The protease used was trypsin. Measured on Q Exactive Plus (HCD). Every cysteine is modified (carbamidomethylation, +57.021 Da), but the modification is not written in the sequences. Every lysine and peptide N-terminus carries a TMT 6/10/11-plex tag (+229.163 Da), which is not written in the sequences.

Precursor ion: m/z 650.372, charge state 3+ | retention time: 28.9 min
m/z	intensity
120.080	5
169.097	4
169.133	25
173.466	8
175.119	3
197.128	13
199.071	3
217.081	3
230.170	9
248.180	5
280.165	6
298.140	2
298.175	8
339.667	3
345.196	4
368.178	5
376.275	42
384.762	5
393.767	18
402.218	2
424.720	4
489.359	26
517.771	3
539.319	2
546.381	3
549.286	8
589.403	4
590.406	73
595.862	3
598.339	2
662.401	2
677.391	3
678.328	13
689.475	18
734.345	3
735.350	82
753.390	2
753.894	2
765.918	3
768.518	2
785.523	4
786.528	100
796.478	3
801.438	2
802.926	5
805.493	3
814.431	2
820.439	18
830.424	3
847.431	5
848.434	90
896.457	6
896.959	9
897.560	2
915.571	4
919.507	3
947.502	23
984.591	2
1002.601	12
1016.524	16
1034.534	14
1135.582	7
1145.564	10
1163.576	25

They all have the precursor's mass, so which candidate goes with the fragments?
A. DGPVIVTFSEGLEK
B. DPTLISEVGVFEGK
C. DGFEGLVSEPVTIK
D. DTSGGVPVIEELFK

C.

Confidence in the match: 0.99
Peak annotations: {"immonium F": 120.080, "internal PV-CO": 169.133, "internal PV": 197.128, "internal SE-H2O": 199.071, "internal SE": 217.081, "tag ion": 230.170, "internal PVT-H2O": 280.165, "internal PVT": 298.175, "b1": 345.196, "y1": 376.275, "y5-H2O^2+": 384.762, "y5^2+": 393.767, "b2": 402.218, "y2": 489.359, "b3": 549.286, "y3": 590.406, "b4": 678.328, "y4": 689.475, "b5": 735.350, "y5-H2O": 768.518, "y5": 786.528, "a6": 820.439, "b6-H2O": 830.424, "b6": 848.434, "y6-H2O": 897.560, "y6": 915.571, "a7": 919.507, "b7": 947.502, "y7-H2O": 984.591, "y7": 1002.601, "b8-H2O": 1016.524, "b8": 1034.534, "a9": 1135.582, "b9-H2O": 1145.564, "b9": 1163.576}